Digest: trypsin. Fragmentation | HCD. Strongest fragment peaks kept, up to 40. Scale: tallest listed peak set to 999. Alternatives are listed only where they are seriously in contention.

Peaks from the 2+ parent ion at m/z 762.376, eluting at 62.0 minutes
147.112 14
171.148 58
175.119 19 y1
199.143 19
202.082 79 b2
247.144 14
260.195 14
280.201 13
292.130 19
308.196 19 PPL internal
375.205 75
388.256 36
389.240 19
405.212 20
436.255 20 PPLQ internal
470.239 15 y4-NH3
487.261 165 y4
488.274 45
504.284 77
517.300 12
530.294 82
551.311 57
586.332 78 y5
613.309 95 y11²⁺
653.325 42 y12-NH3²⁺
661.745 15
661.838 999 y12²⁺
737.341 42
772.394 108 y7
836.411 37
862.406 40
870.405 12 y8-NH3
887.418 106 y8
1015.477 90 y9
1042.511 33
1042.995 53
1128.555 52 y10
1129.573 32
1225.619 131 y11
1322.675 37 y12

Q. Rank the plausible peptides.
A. SNPPLQDGEVPTNR 99%